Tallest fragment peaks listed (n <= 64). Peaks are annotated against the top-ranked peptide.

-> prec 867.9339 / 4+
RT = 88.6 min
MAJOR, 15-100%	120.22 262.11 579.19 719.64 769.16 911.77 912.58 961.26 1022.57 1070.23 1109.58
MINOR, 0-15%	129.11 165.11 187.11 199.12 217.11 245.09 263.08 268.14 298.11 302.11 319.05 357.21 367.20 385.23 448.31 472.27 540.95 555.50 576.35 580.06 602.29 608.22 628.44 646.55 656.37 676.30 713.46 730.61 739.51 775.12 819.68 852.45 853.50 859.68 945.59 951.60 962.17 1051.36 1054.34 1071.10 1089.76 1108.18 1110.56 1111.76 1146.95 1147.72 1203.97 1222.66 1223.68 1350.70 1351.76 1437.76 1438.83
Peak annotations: 448.31 = y4; 576.35 = y5 +K; 852.45 = y7 +FE; 951.60 = y8 +V; 1022.57 = y9 +A; 1109.58 = y10 +S; 555.50 = y10^2; 1222.66 = y11 +L; 1350.70 = y12 +Q; 1437.76 = y13 +S; 719.64 = y13^2; 769.16 = y14^2 +V; 819.68 = y15^2 +T; 579.19 = y16^3 +P; 911.77 = y17^2 +S; 961.26 = y18^2 +V; 1054.34 = y20^2 +DA; 1089.76 = y21^2 +A; 1146.95 = y22^2 +D; 1108.18 = y32^3; 319.05 = b3 +FNG; 646.55 = b12^2; 739.51 = b14^2 +AD; 775.12 = b15^2 +A; 302.11 = b3-17; 262.11 = b2 or y2; 608.22 = y17^3 or a6; 1070.23 = y31^3 or b31^3; 853.50 = y7 13C; 1110.56 = y10 13C; 1223.68 = y11 13C; 1351.76 = y12 13C; 1438.83 = y13 13C
Possible sequences: {"FNGSTEALDKLDADAVSPTVSQLSAVFEKADSR": "99%"}
Elemental formula: C149H238N40O55
Monoisotopic mass: 3467.7056 Da
Cleavages seen: 20 of 32
Source protein: Neurabin-2 (Ppp1r9b, Q6R891)
Location: 189-221
Organism: Mus musculus
Measured neutral mass: 3467.706 Da

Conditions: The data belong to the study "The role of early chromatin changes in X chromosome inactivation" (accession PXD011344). The sample was obtained from Mus musculus. Recorded for this sample: strain: TX1072 female embryonic stem cell line or derived clone; material: embryonic stem cell nuclear extract; extract: anti-FLAG immunoprecipitation, on-bead digest. Enzyme: trypsin. Spectra from Orbitrap Fusion, fragmentation method HCD. Fragment masses are of low resolution, good to about 0.5 m/z.